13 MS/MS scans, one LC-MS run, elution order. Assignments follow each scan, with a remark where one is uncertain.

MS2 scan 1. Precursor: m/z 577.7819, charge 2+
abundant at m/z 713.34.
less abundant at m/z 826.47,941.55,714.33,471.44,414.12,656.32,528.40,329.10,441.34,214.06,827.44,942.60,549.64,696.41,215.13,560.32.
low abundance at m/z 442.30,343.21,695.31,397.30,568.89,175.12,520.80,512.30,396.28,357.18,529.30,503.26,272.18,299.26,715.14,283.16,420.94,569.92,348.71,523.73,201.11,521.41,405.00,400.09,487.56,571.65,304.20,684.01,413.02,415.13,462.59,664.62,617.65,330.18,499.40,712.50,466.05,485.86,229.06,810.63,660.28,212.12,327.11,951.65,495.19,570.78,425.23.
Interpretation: GGVDLGQSHER, probability 99%
Intensity explained: 64%
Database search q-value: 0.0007
Order not fixed by the main ion series: G2-V3
Fragment matches: y6 at 713.34 | y7 at 826.47 | y8 at 941.55 | y8++ at 471.44 | y7++ at 414.12 | y5 at 656.32 | y4 at 528.40 | b4 at 329.10 | y3 at 441.34 | b3 at 214.06 | y7 isotope at 827.44 | y8 isotope at 942.60 | y10++ at 549.64 | b8-H2O or y6-NH3 at 696.41 | y6-H2O at 695.31 | precursor-H2O++ at 568.89 | y1 at 175.12 | y4 isotope at 529.30 | y2 at 304.20 | b6 at 499.40

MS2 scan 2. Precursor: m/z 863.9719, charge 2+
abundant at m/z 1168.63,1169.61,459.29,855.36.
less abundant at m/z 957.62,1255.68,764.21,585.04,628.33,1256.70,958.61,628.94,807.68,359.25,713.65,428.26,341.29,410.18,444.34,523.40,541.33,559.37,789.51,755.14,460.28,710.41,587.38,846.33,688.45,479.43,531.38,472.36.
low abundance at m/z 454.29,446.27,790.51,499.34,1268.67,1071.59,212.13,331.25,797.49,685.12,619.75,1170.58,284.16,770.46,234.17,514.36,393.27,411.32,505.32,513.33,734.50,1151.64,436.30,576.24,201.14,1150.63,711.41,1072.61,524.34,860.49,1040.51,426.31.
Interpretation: LSTGLSPNPATTKPQSK, probability 99%
Intensity explained: 81%
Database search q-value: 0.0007
Order not fixed by the main ion series: P14-Q15, S16-K17
Fragment matches: y11 at 1168.63 | y11 isotope at 1169.61 | y4 at 459.29 | precursor-H2O++ at 855.36 | y9 at 957.62 | y12 at 1255.68 | y15++ at 764.21 | y11++ at 585.04 | y12++ or a7 at 628.33 | y12 isotope at 1256.70 | y9 isotope at 958.61 | y16++ at 807.68 | b4 at 359.25 | y14++ at 713.65 | b4-H2O at 341.29 | a5 at 444.34 | b6-H2O at 541.33 | b6 at 559.37 | y7 at 789.51 | y15-H2O++ at 755.14 | y4 isotope at 460.28 | y5 at 587.38 | y6 at 688.45 | y9++ at 479.43 | a6 at 531.38 | b5 at 472.36 | b5-H2O at 454.29 | y7 isotope at 790.51 | b13 at 1268.67 | y10 at 1071.59 | a4 at 331.25 | y13++ at 685.12 | b3-H2O at 284.16 | b8 at 770.46 | y2 at 234.17 | y11-NH3 at 1151.64 | b2 at 201.14 | y11-H2O at 1150.63 | y10 isotope at 1072.61 | y8 at 860.49

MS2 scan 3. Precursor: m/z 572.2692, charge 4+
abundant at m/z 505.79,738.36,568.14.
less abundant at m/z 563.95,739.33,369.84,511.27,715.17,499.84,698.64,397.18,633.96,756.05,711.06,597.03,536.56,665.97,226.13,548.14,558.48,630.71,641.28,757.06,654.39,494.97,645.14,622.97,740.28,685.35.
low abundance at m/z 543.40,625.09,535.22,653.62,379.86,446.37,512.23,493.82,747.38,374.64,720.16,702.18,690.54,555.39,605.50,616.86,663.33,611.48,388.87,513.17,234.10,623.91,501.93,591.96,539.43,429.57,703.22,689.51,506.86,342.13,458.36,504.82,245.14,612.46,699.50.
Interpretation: GSFKDKLDEGDNNKPEDYSK, probability 99%
Intensity explained: 40%
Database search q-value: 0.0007
Order not fixed by the main ion series: G1-D5, D11-N13, E16-D17, S19-K20
Fragment matches: y6 at 738.36 | precursor-H2O++++ at 568.14 | y6 isotope at 739.33 | y6++ at 369.84 | y12++ at 698.64 | y3 at 397.18 | y11++ at 633.96 | y13++ at 756.05 | b13++ at 711.06 | y5 at 641.28 | b5 at 535.22 | b8++ at 446.37 | y10++ at 605.50 | b6 at 663.33 | b7++ at 388.87 | y2 at 234.10 | b10++ at 539.43

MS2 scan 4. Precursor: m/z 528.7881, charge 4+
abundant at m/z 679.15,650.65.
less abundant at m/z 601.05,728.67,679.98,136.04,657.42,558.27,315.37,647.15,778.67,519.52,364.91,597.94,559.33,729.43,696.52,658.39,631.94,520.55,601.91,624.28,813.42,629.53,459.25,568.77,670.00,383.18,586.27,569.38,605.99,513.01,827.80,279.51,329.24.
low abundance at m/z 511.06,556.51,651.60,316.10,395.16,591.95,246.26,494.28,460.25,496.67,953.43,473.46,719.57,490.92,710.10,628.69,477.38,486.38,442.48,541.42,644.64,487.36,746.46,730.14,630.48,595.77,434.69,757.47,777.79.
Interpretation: YGTHVVVGVTM(ox)GGKDVIHVK, probability 99%
Intensity explained: 45%
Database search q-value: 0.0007
Order not fixed by the main ion series: Y1-T3, T10-I17, V19-K20
Fragment matches: y13++ at 679.15 | y12++ or y19+++ at 650.65 | y11++ at 601.05 | y14++ at 728.67 | Y immonium at 136.04 | b6 at 657.42 | b5 at 558.27 | y17+++ at 597.94 | b6 isotope at 658.39 | b8 at 813.42 | b4 at 459.25 | y3 at 383.18 | y16++ at 827.80 | b6++ at 329.24 | y2 at 246.26 | y10-H2O++ at 541.42 | y15++ at 777.79

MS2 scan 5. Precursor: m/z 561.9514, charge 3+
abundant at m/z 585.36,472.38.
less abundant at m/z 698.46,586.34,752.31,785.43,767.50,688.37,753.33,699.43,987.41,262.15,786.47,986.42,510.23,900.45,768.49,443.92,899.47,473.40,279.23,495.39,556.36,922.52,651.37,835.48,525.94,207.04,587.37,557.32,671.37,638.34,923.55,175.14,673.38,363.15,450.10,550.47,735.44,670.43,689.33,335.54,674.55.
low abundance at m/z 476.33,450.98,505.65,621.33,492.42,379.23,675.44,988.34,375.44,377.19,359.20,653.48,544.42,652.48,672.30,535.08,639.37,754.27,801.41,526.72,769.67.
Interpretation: LRSDILSFNQM(ox)SEK, probability 99%
Intensity explained: 49%
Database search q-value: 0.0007
Order not fixed by the main ion series: L1-D4, S12-K14
Fragment matches: b5 at 585.36 | b4 at 472.38 | b6 at 698.46 | b5 isotope at 586.34 | y6 at 752.31 | b7 at 785.43 | b7-H2O at 767.50 | b6 isotope at 699.43 | b7 isotope at 786.47 | y8 at 986.42 | y4 at 510.23 | b7-H2O isotope at 768.49 | y7 at 899.47 | b4 isotope at 473.40 | y5 at 638.34 | y3 at 363.15 | y9++ at 550.47 | a6 at 670.43

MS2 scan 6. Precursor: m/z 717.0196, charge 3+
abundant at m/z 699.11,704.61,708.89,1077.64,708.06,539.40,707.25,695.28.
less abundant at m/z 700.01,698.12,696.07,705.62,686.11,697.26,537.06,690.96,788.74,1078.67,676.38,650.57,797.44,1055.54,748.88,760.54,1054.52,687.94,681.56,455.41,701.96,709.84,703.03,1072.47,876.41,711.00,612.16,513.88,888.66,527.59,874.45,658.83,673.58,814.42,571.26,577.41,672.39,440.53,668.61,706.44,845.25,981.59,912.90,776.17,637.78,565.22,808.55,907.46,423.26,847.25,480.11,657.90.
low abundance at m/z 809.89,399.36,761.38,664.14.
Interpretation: EVM(ox)RGPEEQPGYWVVTGAK, probability 90%
Intensity explained: 23%
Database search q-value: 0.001
Order not fixed by the main ion series: E1-Q9, P10-Y12, V14-K19
Fragment matches: y10 at 1077.64 | y10++ at 539.40 | b12++ at 695.28 | b9++ at 537.06 | b13++ at 788.74 | y10 isotope at 1078.67 | b7-H2O at 797.44 | y7 at 760.54 | b9 at 1072.47 | b5-H2O at 571.26 | y7 isotope at 761.38

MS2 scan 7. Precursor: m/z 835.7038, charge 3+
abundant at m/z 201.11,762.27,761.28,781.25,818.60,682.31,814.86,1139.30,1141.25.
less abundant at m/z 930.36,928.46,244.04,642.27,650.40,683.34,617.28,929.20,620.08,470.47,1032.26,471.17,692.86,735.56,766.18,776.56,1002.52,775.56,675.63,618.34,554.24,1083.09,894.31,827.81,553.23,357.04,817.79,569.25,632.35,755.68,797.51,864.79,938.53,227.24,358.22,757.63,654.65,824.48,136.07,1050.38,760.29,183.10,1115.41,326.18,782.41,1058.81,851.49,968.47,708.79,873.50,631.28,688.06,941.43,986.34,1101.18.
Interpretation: EVDQNNDGKIDYGEFVEM(ox)MQK, probability 60%; else EVDQNNDGKIDYGEFVEMM(ox)QK, probability 25%
The fragments leave the site open.
Fragment matches for the first candidate: a2 at 201.11 | y6 at 781.25 | y5 at 682.31 | y19++ at 1139.30 | y7 at 928.46 | y4 at 553.23 | y13++ at 817.79 | b5-NH3 at 569.25 | Y immonium at 136.07 | b18++ at 1050.38 | b3-H2O at 326.18 | y6 isotope at 782.41

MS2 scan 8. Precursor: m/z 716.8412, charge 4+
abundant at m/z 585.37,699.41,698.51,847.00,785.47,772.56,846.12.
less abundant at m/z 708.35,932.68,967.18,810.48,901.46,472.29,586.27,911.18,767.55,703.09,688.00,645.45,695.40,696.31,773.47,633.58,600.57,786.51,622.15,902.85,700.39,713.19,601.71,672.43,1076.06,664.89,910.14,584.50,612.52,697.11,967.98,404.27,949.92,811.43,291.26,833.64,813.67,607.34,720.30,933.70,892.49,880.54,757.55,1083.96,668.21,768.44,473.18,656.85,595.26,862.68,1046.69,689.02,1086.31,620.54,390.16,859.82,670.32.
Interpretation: LRSDILSFNQM(ox)SEKFNQDMC(cam)LSGK, probability 98%
Intensity explained: 45%
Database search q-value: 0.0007
Order not fixed by the main ion series: L1-D4, S12-K14, F15-Q17, M19-C20, S22-K24
Fragment matches: b5 at 585.37 | b6 at 698.51 | b7 at 785.47 | y13++ at 772.56 | y14++ at 846.12 | b8 at 932.68 | y16++ at 967.18 | y7 at 810.48 | b4 at 472.29 | b5 isotope at 586.27 | b7-H2O at 767.55 | y6 at 695.40 | y10++ at 600.57 | b7 isotope at 786.51 | y15++ at 910.14 | y4 at 404.27 | y7 isotope at 811.43 | y3 at 291.26 | b14++ at 833.64 | b8 isotope at 933.70 | a7 at 757.55 | y18++ at 1083.96 | b7-H2O isotope at 768.44 | b9 at 1046.69

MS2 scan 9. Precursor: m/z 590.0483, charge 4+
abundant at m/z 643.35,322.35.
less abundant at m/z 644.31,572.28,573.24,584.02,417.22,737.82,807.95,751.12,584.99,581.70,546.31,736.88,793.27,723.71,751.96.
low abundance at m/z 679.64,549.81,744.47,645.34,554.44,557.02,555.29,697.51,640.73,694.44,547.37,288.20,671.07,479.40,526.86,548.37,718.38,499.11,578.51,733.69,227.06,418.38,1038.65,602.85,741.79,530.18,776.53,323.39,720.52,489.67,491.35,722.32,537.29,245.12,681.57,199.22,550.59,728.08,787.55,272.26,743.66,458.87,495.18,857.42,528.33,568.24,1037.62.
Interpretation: AAFEKFDLDKDGYITPEELR, probability 99%
Intensity explained: 41%
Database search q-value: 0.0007
Order not fixed by the main ion series: A1-F6, D7-L8, K10-Y13, L19-R20
Fragment matches: y5 at 643.35 | y5++ at 322.35 | y5 isotope at 644.31 | y3 at 417.22 | b13++ at 751.12 | y4 at 546.31 | y6 at 744.47 | b6 at 694.44 | y2 at 288.20 | y12++ at 718.38 | y3 isotope at 418.38 | y7 at 857.42 | y4-H2O at 528.33 | b9 at 1037.62

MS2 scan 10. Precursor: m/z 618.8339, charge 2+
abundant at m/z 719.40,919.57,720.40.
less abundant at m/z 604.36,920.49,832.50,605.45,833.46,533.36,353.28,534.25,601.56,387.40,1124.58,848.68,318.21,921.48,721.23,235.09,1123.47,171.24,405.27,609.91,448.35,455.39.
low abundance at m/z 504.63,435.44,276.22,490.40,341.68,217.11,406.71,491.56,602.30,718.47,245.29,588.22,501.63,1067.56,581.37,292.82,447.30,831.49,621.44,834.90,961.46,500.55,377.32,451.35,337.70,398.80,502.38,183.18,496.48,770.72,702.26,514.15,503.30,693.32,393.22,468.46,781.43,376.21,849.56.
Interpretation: LGFSLDASAVTR, probability 99%
Intensity explained: 50%
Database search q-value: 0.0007
Order not fixed by the main ion series: L1-G2, S8-V10, T11-R12
Fragment matches: y7 at 719.40 | y9 at 919.57 | y7 isotope at 720.40 | y6 at 604.36 | y9 isotope at 920.49 | y8 at 832.50 | y8 isotope at 833.46 | y5 at 533.36 | b3 at 318.21 | b2 at 171.24 | b4 at 405.27 | precursor-H2O++ at 609.91 | y2 at 276.22 | a5 at 490.40 | b10 at 961.46 | a4 at 377.32 | y9-H2O++ at 451.35

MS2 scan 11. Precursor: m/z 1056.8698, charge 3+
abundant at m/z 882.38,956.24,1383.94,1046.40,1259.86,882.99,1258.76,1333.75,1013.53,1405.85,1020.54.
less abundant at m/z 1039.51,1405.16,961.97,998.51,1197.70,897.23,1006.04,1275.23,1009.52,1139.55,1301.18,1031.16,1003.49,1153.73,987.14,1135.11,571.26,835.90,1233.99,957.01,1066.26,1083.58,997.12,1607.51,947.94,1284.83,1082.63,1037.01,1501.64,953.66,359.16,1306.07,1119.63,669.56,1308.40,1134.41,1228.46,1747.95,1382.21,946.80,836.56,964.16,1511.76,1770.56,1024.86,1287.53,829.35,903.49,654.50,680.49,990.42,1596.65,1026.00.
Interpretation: FANAVVINKDSVFPNSDSFLTGQTNVVER, probability 90%
Intensity explained: 29%
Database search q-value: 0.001
Order not fixed by the main ion series: A2-V5, V6-N8, K9-V12, P14-S18, F19-L20, G22-Q23, T24-V26, V27-R29
Fragment matches: y16++ at 882.38 | y17++ at 956.24 | b26++ at 1383.94 | b12 at 1258.76 | y24++ at 1333.75 | b13 at 1405.85 | y9 at 1003.49 | b22-H2O++ at 1153.73 | b20++ at 1083.58 | b18++ at 953.66 | y6++ at 359.16 | b21++ at 1134.41 | y28++ at 1511.76 | b8 at 829.35

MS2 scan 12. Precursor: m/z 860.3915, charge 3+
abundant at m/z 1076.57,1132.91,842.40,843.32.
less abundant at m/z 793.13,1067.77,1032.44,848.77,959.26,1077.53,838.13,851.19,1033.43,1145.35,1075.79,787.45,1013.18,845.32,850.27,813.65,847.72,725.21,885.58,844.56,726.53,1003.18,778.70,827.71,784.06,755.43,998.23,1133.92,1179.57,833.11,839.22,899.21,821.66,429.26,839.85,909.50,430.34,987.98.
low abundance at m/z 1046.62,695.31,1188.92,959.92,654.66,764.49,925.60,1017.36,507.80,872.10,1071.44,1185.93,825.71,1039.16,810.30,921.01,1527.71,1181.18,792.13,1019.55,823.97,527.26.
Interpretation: SDILSFNQMSEKFNQDMC(cam)LSGK, probability 99%
Intensity explained: 28%
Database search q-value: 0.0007
Order not fixed by the main ion series: S1-D2, N7-Q8, M9-F13, M17-L19, S20-K22
Fragment matches: y19++ at 1132.91 | y20+++ at 793.13 | y17++ at 1032.44 | y16++ at 959.26 | y14++ at 838.13 | b19++ at 1145.35 | b15++ at 885.58 | b13-H2O++ or y19+++ at 755.43 | b20-H2O++ at 1179.57 | b14++ at 821.66 | b4 at 429.26 | y6 at 695.31 | y20++ or b20++ at 1188.92 | b13++ at 764.49 | y7 at 810.30 | b13 at 1527.71 | y7-H2O at 792.13 | b9-NH3 at 1019.55

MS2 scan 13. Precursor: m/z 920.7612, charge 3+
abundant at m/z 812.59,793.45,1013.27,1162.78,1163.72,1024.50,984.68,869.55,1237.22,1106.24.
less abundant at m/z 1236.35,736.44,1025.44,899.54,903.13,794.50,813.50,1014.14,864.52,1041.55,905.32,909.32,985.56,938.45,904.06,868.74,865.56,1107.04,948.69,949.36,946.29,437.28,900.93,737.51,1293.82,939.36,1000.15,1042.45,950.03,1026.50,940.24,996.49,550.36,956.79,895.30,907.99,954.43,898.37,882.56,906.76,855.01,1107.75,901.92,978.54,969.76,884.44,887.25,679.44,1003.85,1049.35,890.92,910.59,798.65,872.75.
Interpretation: GAYEDSLYVHIVM(ox)ELC(cam)AGGELFDR, probability 99%
Intensity explained: 45%
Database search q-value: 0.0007
Order not fixed by the main ion series: G1-Y8, V9-E14
Fragment matches: b14++ at 812.59 | y7 at 793.45 | y17++ or b18++ at 1013.27 | b21++ at 1162.78 | y9 at 1024.50 | b17++ at 984.68 | b20++ at 1106.24 | b22++ at 1236.35 | y6 at 736.44 | y9 isotope at 1025.44 | b8 at 899.54 | y7 isotope at 794.50 | y8 at 864.52 | b19++ at 1041.55 | y3 at 437.28 | y6 isotope at 737.51 | b23++ at 1293.82 | y4 at 550.36 | y5 at 679.44

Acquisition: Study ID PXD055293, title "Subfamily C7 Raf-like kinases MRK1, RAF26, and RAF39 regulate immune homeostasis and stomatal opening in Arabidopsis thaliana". Origin (species): Arabidopsis thaliana. Affinity proteomics to find proteins associated with the calcium-dependent protein kinase CPK28 in Arabidopsis. YFP-tagged CPK28 was immunoprecipitated from complementing transgenic lines and compared with control baits CPK5-YFP, NSL1-YFP and Lti6B-GFP across three independent experimental replicates. Recorded for this sample: extract: anti-GFP immunoprecipitation. Digestion protease: trypsin. Data acquired on Orbitrap Fusion. The fragment scans are low resolution (about ±0.5 m/z).